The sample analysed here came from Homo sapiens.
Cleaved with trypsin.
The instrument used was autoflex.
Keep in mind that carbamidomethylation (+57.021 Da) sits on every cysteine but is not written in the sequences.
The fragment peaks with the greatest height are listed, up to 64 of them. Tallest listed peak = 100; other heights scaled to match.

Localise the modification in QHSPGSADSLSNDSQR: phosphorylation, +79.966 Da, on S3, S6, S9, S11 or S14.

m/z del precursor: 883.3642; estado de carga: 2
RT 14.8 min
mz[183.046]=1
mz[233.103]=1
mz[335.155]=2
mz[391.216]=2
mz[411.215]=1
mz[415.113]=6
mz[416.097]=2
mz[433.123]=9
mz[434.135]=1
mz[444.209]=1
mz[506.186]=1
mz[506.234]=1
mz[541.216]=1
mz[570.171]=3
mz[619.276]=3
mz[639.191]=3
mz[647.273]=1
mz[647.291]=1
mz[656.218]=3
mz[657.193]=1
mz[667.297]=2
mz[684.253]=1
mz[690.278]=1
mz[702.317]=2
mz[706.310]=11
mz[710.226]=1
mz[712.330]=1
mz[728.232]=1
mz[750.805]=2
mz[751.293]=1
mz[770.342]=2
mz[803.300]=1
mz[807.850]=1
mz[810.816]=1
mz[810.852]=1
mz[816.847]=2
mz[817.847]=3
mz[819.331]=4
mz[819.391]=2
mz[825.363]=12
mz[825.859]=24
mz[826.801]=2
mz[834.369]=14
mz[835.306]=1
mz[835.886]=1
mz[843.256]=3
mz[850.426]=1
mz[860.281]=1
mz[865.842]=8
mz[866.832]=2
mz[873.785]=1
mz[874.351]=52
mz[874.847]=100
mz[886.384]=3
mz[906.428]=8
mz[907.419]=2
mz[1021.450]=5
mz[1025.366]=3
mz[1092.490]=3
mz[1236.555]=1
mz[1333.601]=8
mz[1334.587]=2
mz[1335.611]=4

On the basis of b3+ at 433.123, y13++ at 667.297 and y13+ at 1333.601, the site that fits is S3, not S6. b3+ at 433.123, y8+ at 906.428 and y13+ at 1333.601 will fit S3 but will not fit S9. Judged by b3+ at 433.123, y6+ at 706.310 and y8+ at 906.428, the fit is to S3 and not to S11. The peptide is QHS(ph)PGSADSLSNDSQR; the site is S3.

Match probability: 99%
Annotated peaks: p-NH3++ (874.847), p-H2O++ (874.351), p-H3PO4++ (834.369), y6+ (706.310), b3+ (433.123), y8+ (906.428), y13+ (1333.601), b3-H2O+ (415.113), y9+ (1021.450), y15++ (819.331), b8-NH3+ (843.256), y10+ (1092.490), b5-NH3+ (570.171), b6-H2O+ (656.218), y5+ (619.276), b3-NH3+ (416.097), y14++ (750.805), y13++ (667.297), y7+ (819.391), y15-H3PO4++ (770.342), y12+ (1236.555), b7-H3PO4+ (647.291), b7-NH3+ (728.232), b6-NH3+ (657.193), b8+ (860.281), y15-NH3++ (810.816)